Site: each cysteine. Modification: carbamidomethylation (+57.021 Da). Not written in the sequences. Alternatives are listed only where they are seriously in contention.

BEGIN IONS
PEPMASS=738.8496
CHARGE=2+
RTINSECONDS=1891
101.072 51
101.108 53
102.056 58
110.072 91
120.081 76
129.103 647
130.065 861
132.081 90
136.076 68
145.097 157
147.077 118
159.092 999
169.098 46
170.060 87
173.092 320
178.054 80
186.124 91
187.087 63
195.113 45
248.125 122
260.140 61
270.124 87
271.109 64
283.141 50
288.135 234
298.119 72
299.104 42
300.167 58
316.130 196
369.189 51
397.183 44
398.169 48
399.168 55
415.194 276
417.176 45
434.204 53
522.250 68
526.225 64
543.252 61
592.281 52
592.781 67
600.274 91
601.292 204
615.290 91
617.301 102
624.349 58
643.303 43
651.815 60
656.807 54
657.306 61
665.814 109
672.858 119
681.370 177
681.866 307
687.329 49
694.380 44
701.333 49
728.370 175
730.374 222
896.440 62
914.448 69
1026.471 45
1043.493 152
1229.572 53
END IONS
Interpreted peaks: 101.072 is imm(Q); 101.108 is a1; 102.056 is imm(E); 147.077 is y2; 159.092 is imm(W); 169.098 is b2-NH3; 186.124 is b2; 248.125 is y3; 283.141 is b3-NH3; 300.167 is b3; 397.183 is b4-H2O; 398.169 is b4-NH3; 399.168 is int EWT-H2O; 415.194 is b4; 417.176 is int EWT; 434.204 is y4; 522.250 is b9(2+); 526.225 is b5-NH3; 543.252 is b5; 600.274 is b6; 615.290 is b10(2+); 656.807 is b11-H2O(2+); 657.306 is b11-NH3(2+); 665.814 is b11(2+); 701.333 is b12(2+); 728.370 is b7; 896.440 is b8-H2O; 914.448 is b8; 1026.471 is b9-NH3; 1043.493 is b9; 1229.572 is b10
Assignment: KGNDQGKWEWTAG
Confidence: very strong, 99%
Modified residues: none
Precursor error: +3.6 ppm
Protein's organism: Macrostomum lignano
Residues the ladder does not order: K1-G2

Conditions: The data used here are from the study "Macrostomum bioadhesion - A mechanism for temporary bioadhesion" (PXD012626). The origin of the sample is Macrostomum lignano. Cleaved with Lys-N. MS2 spectra: HCD, acquired on Q Exactive.